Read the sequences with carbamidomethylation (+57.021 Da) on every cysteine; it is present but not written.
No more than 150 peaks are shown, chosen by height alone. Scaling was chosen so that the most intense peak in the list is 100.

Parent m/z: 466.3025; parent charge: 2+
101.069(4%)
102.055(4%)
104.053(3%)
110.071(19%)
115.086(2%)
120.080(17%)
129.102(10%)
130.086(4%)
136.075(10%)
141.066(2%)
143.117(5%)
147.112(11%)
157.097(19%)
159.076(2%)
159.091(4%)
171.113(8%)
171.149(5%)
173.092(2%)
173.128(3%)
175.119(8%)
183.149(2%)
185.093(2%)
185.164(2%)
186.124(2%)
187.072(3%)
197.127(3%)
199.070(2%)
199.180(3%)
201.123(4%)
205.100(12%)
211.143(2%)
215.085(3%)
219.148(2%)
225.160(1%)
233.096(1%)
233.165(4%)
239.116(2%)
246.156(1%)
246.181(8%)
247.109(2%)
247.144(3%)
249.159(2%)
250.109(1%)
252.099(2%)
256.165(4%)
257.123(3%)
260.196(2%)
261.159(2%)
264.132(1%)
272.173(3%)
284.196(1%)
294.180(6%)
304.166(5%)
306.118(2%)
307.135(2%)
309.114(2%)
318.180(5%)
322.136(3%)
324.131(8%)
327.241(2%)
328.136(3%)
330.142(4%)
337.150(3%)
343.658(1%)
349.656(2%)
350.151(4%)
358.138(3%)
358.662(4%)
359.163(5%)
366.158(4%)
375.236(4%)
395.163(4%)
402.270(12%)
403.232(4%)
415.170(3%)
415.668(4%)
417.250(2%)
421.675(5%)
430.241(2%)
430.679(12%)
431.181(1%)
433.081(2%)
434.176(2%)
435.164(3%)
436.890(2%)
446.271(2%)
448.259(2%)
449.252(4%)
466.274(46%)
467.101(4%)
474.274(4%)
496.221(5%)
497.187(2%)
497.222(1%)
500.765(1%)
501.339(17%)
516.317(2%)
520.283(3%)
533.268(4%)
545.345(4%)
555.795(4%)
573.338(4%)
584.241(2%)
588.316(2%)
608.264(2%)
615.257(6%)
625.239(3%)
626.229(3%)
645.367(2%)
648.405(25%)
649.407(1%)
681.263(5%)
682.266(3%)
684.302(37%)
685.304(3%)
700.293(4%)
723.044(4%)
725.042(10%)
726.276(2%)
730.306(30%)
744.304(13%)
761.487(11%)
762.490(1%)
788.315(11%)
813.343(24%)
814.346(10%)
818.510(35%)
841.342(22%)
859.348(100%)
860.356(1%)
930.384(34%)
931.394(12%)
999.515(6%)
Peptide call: LGLFVGVVK
How sure: 0.99
PTMs: none | Precursor error: +0.2 ppm | Bond coverage: 7 of 8 | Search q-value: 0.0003 | Source protein: MICOS complex subunit MIC13 (g.11060, A0A1B6GB62) | Protein positions: 104-112 | Neutral mass: 930.590 Da | Residues whose order the peaks leave open: G6-V7
Peak assignments: 120.080 -> Imm-F, 129.102 -> y1-H2O, 130.086 -> y1-NH3, 143.117 -> a2, 147.112 -> y1, 171.113 -> b2, 246.181 -> y2, 284.196 -> b3, 327.241 -> y3-H2O, 402.270 -> y4, 501.339 -> y5, 648.405 -> y6, 649.407 -> y6 iso1, 761.487 -> y7, 762.490 -> y7 iso1, 818.510 -> y8

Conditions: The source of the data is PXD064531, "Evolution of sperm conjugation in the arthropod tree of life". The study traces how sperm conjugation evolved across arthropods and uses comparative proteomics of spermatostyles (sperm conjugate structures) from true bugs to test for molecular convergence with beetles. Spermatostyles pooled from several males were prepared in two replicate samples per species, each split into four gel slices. Sample details: organism: Cuerna striata; material: spermatostyles (pooled from several males); extract: SDS-PAGE gel slice, in-gel tryptic digest; fraction: gel slice 4. The peptides result from digestion with trypsin. What were the spectra measured on? Orbitrap Fusion Lumos.